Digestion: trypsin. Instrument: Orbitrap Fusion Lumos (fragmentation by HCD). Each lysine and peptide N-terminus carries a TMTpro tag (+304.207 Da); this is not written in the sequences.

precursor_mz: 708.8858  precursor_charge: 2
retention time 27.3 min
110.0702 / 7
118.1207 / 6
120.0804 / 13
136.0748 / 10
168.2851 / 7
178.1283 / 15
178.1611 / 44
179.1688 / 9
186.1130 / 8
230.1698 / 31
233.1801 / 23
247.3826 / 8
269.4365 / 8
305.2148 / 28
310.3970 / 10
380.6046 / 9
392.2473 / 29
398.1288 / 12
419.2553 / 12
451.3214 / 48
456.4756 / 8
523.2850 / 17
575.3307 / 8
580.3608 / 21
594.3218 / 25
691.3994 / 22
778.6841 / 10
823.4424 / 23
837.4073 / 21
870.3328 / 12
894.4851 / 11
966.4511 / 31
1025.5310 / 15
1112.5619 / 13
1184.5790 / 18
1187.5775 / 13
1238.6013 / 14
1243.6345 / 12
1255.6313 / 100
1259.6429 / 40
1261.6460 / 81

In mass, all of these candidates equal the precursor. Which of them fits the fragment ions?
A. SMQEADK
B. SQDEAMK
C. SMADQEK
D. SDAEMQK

Option: C; peptide: SMADQEK. Ion types: b and y; matched: 6 for A, 4 for B, 10 for C and 4 for D.

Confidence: fairly confident
Peak assignments:
m/z 451.32: y1
m/z 580.36: y2
m/z 823.44: y4
m/z 894.49: y5
m/z 1025.53: y6
m/z 392.25: b1
m/z 523.29: b2
m/z 594.32: b3
m/z 837.41: b5
m/z 966.45: b6
m/z 691.40: y3-17
m/z 305.21: tag ion